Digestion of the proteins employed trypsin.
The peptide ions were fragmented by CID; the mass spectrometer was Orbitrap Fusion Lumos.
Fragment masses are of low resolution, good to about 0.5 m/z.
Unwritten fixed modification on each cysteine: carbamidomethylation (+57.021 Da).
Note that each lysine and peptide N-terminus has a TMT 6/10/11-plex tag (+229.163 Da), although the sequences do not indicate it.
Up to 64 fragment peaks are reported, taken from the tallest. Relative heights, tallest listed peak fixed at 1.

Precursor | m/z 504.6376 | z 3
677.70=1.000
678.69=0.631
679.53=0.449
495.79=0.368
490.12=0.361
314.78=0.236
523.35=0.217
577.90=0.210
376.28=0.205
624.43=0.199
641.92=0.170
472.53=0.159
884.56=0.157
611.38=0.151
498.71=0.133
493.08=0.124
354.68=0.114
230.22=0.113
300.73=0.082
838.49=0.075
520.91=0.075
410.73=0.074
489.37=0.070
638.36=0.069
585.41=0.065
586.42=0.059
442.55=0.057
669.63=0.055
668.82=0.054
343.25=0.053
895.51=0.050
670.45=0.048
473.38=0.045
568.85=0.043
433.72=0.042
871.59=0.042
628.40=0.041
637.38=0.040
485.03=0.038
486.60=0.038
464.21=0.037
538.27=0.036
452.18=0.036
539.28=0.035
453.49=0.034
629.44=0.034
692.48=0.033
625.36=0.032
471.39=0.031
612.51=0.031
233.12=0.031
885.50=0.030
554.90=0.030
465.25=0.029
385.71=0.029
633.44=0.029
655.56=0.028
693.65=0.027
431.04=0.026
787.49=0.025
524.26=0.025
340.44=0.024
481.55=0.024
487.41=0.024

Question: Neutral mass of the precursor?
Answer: Take the m/z, subtract 1.00728, multiply what remains by 3, and you get 1510.891 Da.

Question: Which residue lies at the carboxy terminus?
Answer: Lysine (K)

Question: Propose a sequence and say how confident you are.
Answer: LERPYTFK, very high

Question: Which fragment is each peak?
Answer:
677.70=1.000 [unknown]
678.69=0.631 [unknown]
679.53=0.449 [unknown]
495.79=0.368 [unknown]
490.12=0.361 [unknown]
314.78=0.236 [b3^2]
523.35=0.217 [y2]
577.90=0.210 [unknown]
376.28=0.205 [y1]
624.43=0.199 [y3]
641.92=0.170 [unknown]
472.53=0.159 [unknown]
884.56=0.157 [y5]
611.38=0.151 [b3-NH3]
498.71=0.133 [parent-H2O^3]
493.08=0.124 [unknown]
354.68=0.114 [b4-H2O^2 or b4-NH3^2]
230.22=0.113 [unknown]
300.73=0.082 [unknown]
838.49=0.075 [unknown]
520.91=0.075 [y6^2]
410.73=0.074 [unknown]
489.37=0.070 [unknown]
638.36=0.069 [unknown]
585.41=0.065 [y7^2]
586.42=0.059 [unknown]
442.55=0.057 [unknown]
669.63=0.055 [unknown]
668.82=0.054 [unknown]
343.25=0.053 [b1]
895.51=0.050 [unknown]
670.45=0.048 [unknown]
473.38=0.045 [unknown]
568.85=0.043 [b7^2]
433.72=0.042 [unknown]
871.59=0.042 [unknown]
628.40=0.041 [b3]
637.38=0.040 [unknown]
485.03=0.038 [unknown]
486.60=0.038 [unknown]
464.21=0.037 [unknown]
538.27=0.036 [unknown]
452.18=0.036 [unknown]
539.28=0.035 [unknown]
453.49=0.034 [unknown]
629.44=0.034 [unknown]
692.48=0.033 [unknown]
625.36=0.032 [y3 isotope]
471.39=0.031 [unknown]
612.51=0.031 [b3-NH3 isotope]
233.12=0.031 [unknown]
885.50=0.030 [y5 isotope]
554.90=0.030 [unknown]
465.25=0.029 [unknown]
385.71=0.029 [unknown]
633.44=0.029 [unknown]
655.56=0.028 [unknown]
693.65=0.027 [unknown]
431.04=0.026 [unknown]
787.49=0.025 [y4]
524.26=0.025 [y2 isotope]
340.44=0.024 [unknown]
481.55=0.024 [unknown]
487.41=0.024 [unknown]

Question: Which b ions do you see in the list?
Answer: b1, b3 and b7.

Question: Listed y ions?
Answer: y1, y2, y3, y4, y5, y6 and y7.

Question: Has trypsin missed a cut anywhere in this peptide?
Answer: It has none.

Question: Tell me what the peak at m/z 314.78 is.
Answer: The m/z 314.78 peak is b3^2, meaning the first 3 residues (LER), charge 2+.